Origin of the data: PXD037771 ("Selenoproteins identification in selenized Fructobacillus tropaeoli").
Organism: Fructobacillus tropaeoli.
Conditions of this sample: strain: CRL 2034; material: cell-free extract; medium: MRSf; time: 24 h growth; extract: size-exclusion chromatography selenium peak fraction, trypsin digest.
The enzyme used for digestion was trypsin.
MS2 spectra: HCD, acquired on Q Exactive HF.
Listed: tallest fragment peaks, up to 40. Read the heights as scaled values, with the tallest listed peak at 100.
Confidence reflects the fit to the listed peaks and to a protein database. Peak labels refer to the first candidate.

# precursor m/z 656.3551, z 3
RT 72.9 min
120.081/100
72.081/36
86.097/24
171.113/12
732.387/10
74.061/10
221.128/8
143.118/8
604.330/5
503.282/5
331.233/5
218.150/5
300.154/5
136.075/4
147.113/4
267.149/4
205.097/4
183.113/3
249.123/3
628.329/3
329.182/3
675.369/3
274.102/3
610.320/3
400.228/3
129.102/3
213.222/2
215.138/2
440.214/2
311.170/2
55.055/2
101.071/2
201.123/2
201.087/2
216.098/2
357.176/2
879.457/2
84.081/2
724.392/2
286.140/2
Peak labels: y1 +K = 147.11 | y1++ = 74.06 | y2 +A = 218.15 | y3 +L = 331.23 | y5 +GD = 503.28 | y6 +T = 604.33 | y7 +A = 675.37 | y8 +G = 732.39 | y9 +F = 879.46 | b2 +VA = 171.11 | b3 +E = 300.15 | b6 +LNT = 628.33 | y1-H2O = 129.10 | y2-NH3 = 201.12 | y7-H2O++ = 329.18 | b6-H2O = 610.32 | b7-NH3 = 724.39 | a2 = 143.12 | AE internal = 201.09 | FG internal = 205.10 | TL internal = 215.14 | NT internal = 216.10 | TF-CO internal = 221.13 | TF internal = 249.12 | TGD internal = 274.10 | GDL internal = 286.14 | ELN internal = 357.18 | imm(V) = 72.08 | imm(K-NH3) = 84.08 | imm(L/I) = 86.10 | imm(F) = 120.08
Call: VAELNTLVTFFGATGDLAK
Certainty: 99%
Modifications: none
Theoretical neutral mass: 1966.0411 Da
Mass error: +1.2 ppm
Cleavages seen: 11 of 18
Stretches of unproven order: V1-A2, L4-T6, L7-F10, G15-D16